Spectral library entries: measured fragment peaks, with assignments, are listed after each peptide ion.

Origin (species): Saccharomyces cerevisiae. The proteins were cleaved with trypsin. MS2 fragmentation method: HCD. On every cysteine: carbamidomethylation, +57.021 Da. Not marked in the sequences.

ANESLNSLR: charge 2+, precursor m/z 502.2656
(689.400,1000) "y(6)"
(818.443,784) "y(7)"
(203.105,770)
(489.282,750) "y(4)"
(602.367,704) "y(5)"
(86.097,688) "immonium L/I"
(186.089,688) "b(2)"
(169.062,438) "b(2)-NH3"
(235.110,364)
(175.120,354) "y(1)"
(141.067,300)
(120.082,295)
(201.125,271) "int. SL"
(289.164,252)
(129.103,250)
(101.072,248)
(375.239,248) "y(3)"
(110.072,221)
(147.114,218)
(367.129,197)
(84.081,193)
(84.045,193) "immonium E-H2O"
(298.106,176) "b(3)-NH3"
(244.095,172) "int. NE"
(288.205,161) "y(2)"
(357.144,148)
(158.094,145) "a(2)"
(339.133,141)
(185.167,141)
(102.056,139) "immonium E"
(171.151,136)
(88.040,136)
(315.133,124) "b(3)"
(909.376,122)
(472.256,121) "y(4)-NH3"
(663.373,119)
(173.130,116) "int. SL-CO"
(284.174,114)
(385.139,114) "b(4)-NH3"
(403.165,114)
(216.100,114) "int. NE-CO"
(130.087,110)
(545.309,108)
(800.432,107) "y(7)-H2O"
(804.427,105)
(129.067,105)
(792.362,105)
(226.084,94) "int. NE-H2O"
(199.073,87) "int. ES-H2O"
(159.078,87)
(214.157,84)
(492.763,84)
(551.262,83)
(199.182,83)
(448.736,81)
(173.509,80)
(342.206,78)
(479.750,77)
(404.192,76)
(199.146,75)
(187.073,74)
(231.099,74)
(175.088,70)
(87.056,68) "immonium N"
(943.454,67)
(411.166,66)
(197.130,65)
(457.738,64) "y(8)-H2O++"
(585.340,62) "y(5)-NH3"
(772.462,60)
(217.084,60) "int. ES"
(762.442,59)
(171.078,59)
(729.395,58)
(632.341,57)
(215.141,57)
(705.359,56)
(828.429,55)
(227.177,55)
(493.293,54)
(302.174,53)
(243.136,53)
(270.111,52)
(674.352,52)
(189.089,51) "int. ES-CO"
(383.171,50)
(213.162,47)
(449.229,47)
(313.117,47)
(560.283,47)
(196.146,47)
(300.194,45)
(354.144,45)
(597.341,44)
(266.164,44)
(801.426,44)
(136.077,43)
(239.116,43)
(383.243,43)
(666.289,43)
Match confidence: 0.99

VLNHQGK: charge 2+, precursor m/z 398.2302
(223.157,1000)
(110.072,828) "immonium H"
(251.152,708)
(84.081,646) "immonium K-NH3"
(129.103,519) "y(1)-H2O"
(147.114,513) "y(1)"
(181.099,462)
(130.087,410) "y(1)-NH3"
(102.056,381)
(209.094,342)
(84.045,289) "immonium Q-NH3"
(72.081,260) "immonium V"
(440.266,247)
(86.097,244) "immonium L/I"
(384.941,242)
(551.299,210)
(373.212,193)
(195.089,192)
(173.510,187)
(73.029,171)
(504.225,170)
(569.310,168)
(389.202,152)
(184.042,150)
(306.123,145)
(324.133,145)
(246.183,131)
(294.158,131)
(101.060,120)
(261.146,119)
(333.685,116)
(74.060,114)
(234.147,111)
(377.197,109)
(532.220,107)
(252.111,104)
(276.153,102)
(175.120,102)
(366.930,98)
(306.656,92)
(423.202,90)
(185.166,86) "a(2)"
(199.109,81)
(227.130,81)
(138.067,76)
(227.104,74)
(263.139,73)
(405.192,73)
(87.045,73)
(159.114,69)
(383.243,68)
(209.141,67)
(136.076,67)
(237.137,65)
(156.078,65)
(249.054,62)
(267.066,61)
(338.191,60)
(167.094,59)
(224.114,58)
(338.138,57)
(583.299,57) "y(5)"
(362.186,55)
(421.185,53)
(332.197,53) "y(3)"
(258.147,50)
(278.127,50)
(178.136,50)
(395.208,49)
(173.501,48)
(181.062,48)
(165.092,47)
(166.062,47)
(285.178,44)
(121.065,43)
(88.040,42)
(269.112,41)
(325.190,41)
(89.060,41)
(87.056,39) "immonium N"
(158.094,39)
(129.067,39)
(261.160,38)
(216.136,38)
(380.202,37)
(71.086,37)
(133.087,37)
(648.326,36)
(206.131,36)
(474.262,34)
(85.102,34)
(83.061,33)
(209.105,33)
(226.120,33)
(115.076,33)
(382.962,32)
(658.310,32)
(469.256,32) "y(4)"
(315.674,32)
(110.068,32)
Match confidence: 0.90

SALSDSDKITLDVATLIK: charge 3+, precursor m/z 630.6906
(809.954,1000) "y(15)++"
(131.082,711) "a(2)"
(866.496,597) "y(16)++"
(973.599,551) "y(9)"
(159.078,520) "b(2)"
(759.467,436) "y(7)"
(766.437,308) "y(14)++"
(129.103,292) "y(1)-H2O"
(1086.683,281) "y(10)"
(173.508,258)
(644.439,245) "y(6)"
(872.550,236) "y(8)"
(545.370,236) "y(5)"
(272.163,234) "b(3)"
(646.309,203)
(136.077,196)
(260.199,192) "y(2)"
(173.130,187) "int. LS-CO"
(201.125,176) "int. LS"
(147.114,169) "y(1)"
(708.924,151) "y(13)++"
(474.332,139) "y(4)"
(800.950,120) "y(15)-H2O++"
(120.081,99)
(975.468,98)
(373.284,92) "y(3)"
(607.895,89) "y(11)++"
(227.141,88)
(533.224,88)
(812.386,88)
(747.357,84)
(759.393,81) "b(15)++"
(405.129,80) "int. SDSD"
(917.463,79) "b(9)"
(244.131,76) "int. DK"
(1018.511,76) "b(10)"
(133.087,75)
(860.445,73)
(187.146,72) "y(3)++"
(1000.500,72) "b(10)-H2O"
(482.265,71)
(857.491,70) "y(16)-H2O++"
(1246.625,69) "b(12)"
(215.141,69) "int. IT"
(359.196,69) "b(4)"
(130.087,66) "y(1)-NH3"
(221.130,65)
(804.381,64) "b(8)"
(226.120,63)
(628.299,61)
(157.135,59) "int. AL-CO"
(200.141,59)
(518.214,58)
(500.275,58)
(203.068,55) "int. SD"
(624.308,52)
(477.235,48)
(369.181,48)
(268.167,48)
(665.408,47) "y(12)++"
(330.170,46) "int. TLD"
(614.811,46) "b(12)-H2O++"
(559.276,46)
(902.017,46) "y(17)++"
(258.111,46)
(1088.553,45)
(187.109,45)
(331.165,42) "int. SDK"
(842.432,42)
(613.361,42)
(1228.616,42) "b(12)-H2O"
(623.816,41) "b(12)++"
(725.351,41)
(671.353,40)
(618.314,39)
(446.191,39) "int. DSDK"
(444.250,37) "int. SDKI"
(1341.694,37)
(571.312,36)
(313.154,36) "int. SDK-H2O"
(387.190,35) "int. ALSD"
(1214.784,35) "y(11)"
(696.398,35)
(676.284,34) "b(7)"
(889.455,34)
(175.134,34)
(1359.712,34)
(913.462,34)
(242.188,33) "y(2)-H2O"
(254.152,33) "b(3)-H2O"
(729.348,33)
(199.182,32)
(185.130,32) "int. AL"
(888.438,32)
(458.227,32)
(117.092,31)
(428.181,31)
(244.095,30)
(341.186,30) "b(4)-H2O"
(899.453,30) "b(9)-H2O"
Match confidence: 0.99

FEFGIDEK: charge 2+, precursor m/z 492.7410
(120.081,1000) "immonium F"
(249.125,572) "a(2)"
(708.362,444) "y(6)"
(86.097,283) "immonium L/I"
(277.121,250) "b(2)"
(561.292,182) "y(5)"
(276.158,153) "y(2)"
(391.186,141) "y(3)"
(258.147,123) "y(2)-H2O"
(837.405,97) "y(7)"
(102.055,82) "immonium E"
(147.114,71) "y(1)"
(186.093,70)
(129.103,68) "y(1)-H2O"
(623.320,64)
(136.076,63)
(433.212,55) "int. FGID"
(819.395,44) "y(7)-H2O"
(175.120,42)
(84.081,41) "immonium K-NH3"
(504.271,40) "y(4)"
(231.115,39)
(286.142,37) "int. GID"
(87.056,37)
(201.125,37) "int. ID-CO"
(173.130,36)
(84.045,36) "immonium E-H2O"
(347.207,35)
(249.162,32)
(526.266,31)
(173.510,31)
(707.389,28)
(205.099,27) "int. FG"
(449.170,26)
(245.079,25) "int. DE"
(240.136,25)
(130.087,25) "y(1)-NH3"
(625.333,24)
(401.222,22)
(263.141,22)
(143.119,21) "int. GI-CO"
(739.379,21)
(373.175,20) "y(3)-H2O"
(562.253,20)
(690.350,17) "y(6)-H2O"
(534.261,16)
(229.120,16) "int. ID"
(605.310,15)
(78.707,15)
(736.404,15)
(642.341,14)
(415.187,14) "int. GIDE"
(318.184,14) "int. FGI"
(110.072,14)
(171.114,14) "int. GI"
(204.103,13)
(334.143,13) "int. EFG"
(512.250,13)
(259.110,13) "b(2)-H2O"
(477.247,12)
(260.199,12)
(288.206,12)
(413.181,11)
(120.086,11)
(89.060,11)
(183.114,11)
(429.217,10)
(185.167,10)
(212.105,10)
(88.040,10) "immonium D"
Match confidence: 0.99